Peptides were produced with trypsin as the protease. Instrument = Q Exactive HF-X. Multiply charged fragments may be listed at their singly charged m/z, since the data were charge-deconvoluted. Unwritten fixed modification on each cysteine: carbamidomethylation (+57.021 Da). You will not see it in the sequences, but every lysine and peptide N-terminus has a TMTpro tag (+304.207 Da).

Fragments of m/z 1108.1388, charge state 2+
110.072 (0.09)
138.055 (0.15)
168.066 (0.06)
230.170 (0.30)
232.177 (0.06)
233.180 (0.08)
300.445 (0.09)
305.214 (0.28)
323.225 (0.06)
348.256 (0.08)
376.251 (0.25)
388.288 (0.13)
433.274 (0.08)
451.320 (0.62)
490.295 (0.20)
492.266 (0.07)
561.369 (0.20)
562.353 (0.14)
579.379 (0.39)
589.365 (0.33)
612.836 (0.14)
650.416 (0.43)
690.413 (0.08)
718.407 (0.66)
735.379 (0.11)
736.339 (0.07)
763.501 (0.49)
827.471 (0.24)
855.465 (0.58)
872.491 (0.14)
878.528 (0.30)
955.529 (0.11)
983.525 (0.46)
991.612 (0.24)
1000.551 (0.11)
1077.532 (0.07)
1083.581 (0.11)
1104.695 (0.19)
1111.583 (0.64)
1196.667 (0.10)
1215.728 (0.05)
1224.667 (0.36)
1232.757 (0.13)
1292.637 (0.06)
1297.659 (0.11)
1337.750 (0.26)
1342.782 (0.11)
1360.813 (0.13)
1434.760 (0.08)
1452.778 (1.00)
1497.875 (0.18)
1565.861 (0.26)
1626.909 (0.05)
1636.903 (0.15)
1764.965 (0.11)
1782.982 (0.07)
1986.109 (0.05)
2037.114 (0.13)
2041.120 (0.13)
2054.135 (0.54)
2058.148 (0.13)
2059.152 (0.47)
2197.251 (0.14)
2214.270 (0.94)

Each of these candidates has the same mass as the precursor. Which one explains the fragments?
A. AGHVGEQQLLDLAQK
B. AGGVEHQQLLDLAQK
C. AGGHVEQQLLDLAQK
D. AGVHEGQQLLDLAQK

AGGVEHQQLLDLAQK, choice B. In terms of matched b and y ions, the counts are 23 for A, 27 for B, 24 for C and 23 for D.

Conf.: 99%
Peak identities: 1452.778 -> b11, 718.407 -> b5, 1111.583 -> b8, 451.320 -> y1, 855.465 -> b6, 763.501 -> y4, 983.525 -> b7, 650.416 -> y3, 579.379 -> y2, 1224.667 -> b9, 589.365 -> b4, 878.528 -> y5, 305.214 -> cleaved tag, 1337.750 -> b10, 1565.861 -> b12, 376.251 -> b1, 991.612 -> y6, 827.471 -> a6, 490.295 -> b3, 561.369 -> y2-18, 1104.695 -> y7, 1497.875 -> y10, 1636.903 -> b13, 612.836 -> b9(2+), 562.353 -> y2-17, 1232.757 -> y8, 1360.813 -> y9, 955.529 -> a7, 1083.581 -> a8, 1764.965 -> b14, 1196.667 -> a9, 110.072 -> imm. H, 690.413 -> a5, 433.274 -> b2, 1434.760 -> b11-18, 348.256 -> a1, 492.266 -> b7(2+), 1215.728 -> y8-17, 1626.909 -> y11